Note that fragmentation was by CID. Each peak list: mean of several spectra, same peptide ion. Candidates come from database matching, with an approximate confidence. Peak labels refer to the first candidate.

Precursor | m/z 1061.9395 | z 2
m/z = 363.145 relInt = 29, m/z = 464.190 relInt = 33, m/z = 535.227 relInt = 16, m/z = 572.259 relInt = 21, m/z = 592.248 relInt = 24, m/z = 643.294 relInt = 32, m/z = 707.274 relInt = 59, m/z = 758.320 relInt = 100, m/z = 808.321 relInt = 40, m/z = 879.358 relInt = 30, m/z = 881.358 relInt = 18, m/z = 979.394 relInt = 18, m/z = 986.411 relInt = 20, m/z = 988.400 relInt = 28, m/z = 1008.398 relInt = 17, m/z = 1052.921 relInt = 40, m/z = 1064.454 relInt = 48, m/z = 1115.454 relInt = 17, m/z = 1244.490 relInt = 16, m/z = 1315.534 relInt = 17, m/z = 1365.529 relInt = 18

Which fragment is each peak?
y3 = 363.145, y4 = 464.190, y5 = 535.227, y6 = 592.248, y7 = 707.274, y8 = 808.321, y9 = 879.358, y10 = 1008.398, y13 = 1365.529, b6 = 572.259, b7 = 643.294, b8 = 758.320, b10 = 986.411, b11 = 1115.454, b12 = 1244.490, b13 = 1315.534, b20(2+) = 988.400, b20-H2O(2+) = 979.394, p-H2O(2+) = 1052.921

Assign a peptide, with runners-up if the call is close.
KGDAAEADPMEEATN[Deamidated]GATSQE 99%